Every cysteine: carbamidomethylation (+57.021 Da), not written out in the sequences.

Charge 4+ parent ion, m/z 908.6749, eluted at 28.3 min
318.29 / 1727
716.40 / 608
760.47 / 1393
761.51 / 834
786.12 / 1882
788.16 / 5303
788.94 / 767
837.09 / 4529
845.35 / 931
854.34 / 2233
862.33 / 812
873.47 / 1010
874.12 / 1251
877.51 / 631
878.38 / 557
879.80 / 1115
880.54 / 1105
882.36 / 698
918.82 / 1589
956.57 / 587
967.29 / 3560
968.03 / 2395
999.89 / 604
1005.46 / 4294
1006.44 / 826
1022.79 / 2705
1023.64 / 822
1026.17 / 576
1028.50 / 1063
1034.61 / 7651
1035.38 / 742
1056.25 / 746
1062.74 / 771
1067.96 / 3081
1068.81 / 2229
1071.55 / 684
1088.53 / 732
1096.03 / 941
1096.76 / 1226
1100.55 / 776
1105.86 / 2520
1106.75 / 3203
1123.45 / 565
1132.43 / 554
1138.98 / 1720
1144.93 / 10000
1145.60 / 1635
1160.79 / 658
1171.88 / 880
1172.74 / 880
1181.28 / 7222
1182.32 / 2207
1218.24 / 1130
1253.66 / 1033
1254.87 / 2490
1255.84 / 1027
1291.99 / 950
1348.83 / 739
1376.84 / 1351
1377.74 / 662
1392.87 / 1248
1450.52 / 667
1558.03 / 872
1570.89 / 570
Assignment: SIDDTSNFDEFPESDILK(+8)PTVTTSSHPETDYK(+8) [99%]
Modified residues: a heavy SILAC label on K18 and a heavy SILAC label on K32
Theoretical neutral mass: 3630.6708 Da
Precursor error: -0.1 ppm
Cleavages seen: 13 of 31
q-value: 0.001
From protein: Serine/threonine-protein kinase 38 (Stk38, Q91VJ4)
Location: 403-434
Protein's organism: Mus musculus
Precursor neutral mass: 3630.670 Da
Order not fixed by the main ion series: S1-I2, D3-T5, E13-K18, P19-T23, S24-H26, P27-D30, Y31-K32
Matched peaks:
318.29 → y2
716.40 → b7-NH3
760.47 → y6
761.51 → y6 isotope
786.12 → y14++
788.16 → y21+++
837.09 → y22+++
862.33 → b8-H2O
879.80 → y23+++
967.29 → y17++ or y25+++
1005.46 → y26+++
1034.61 → y27+++
1067.96 → y19++ or y28+++
1071.55 → y9
1105.86 → b30+++
1132.43 → y20++
1144.93 → y30+++
1181.28 → y21++
1254.87 → y22++
1376.84 → y24++
1450.52 → y25++
1570.89 → y14

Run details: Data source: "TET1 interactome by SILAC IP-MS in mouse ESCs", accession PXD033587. Taxonomy: Mus musculus. The study asks whether TET1 has catalytic activity-independent functions at bivalent genes in mouse embryonic stem cells by mapping its protein interactome. FLAG-tagged TET1 immunoprecipitates were compared with empty-vector immunoprecipitates by SILAC, in two label-swapped biological replicates. FLAG immunoprecipitation, SDS elution, SDS-PAGE with 5-7 gel slices per lane, trypsin digestion; nano reverse-phase C18 LC, LTQ-Orbitrap Velos with CID; SILAC light versus heavy (Lys6 or Lys8/Arg10) label swap. Recorded for this sample: material: embryonic stem cells; silac mix: empty vector IP (light) vs Tet1 FLAG IP (heavy). Cleavage enzyme: trypsin. These are CID spectra acquired on LTQ Orbitrap Velos. Low-resolution MS/MS; allow 0.5 m/z on fragment masses.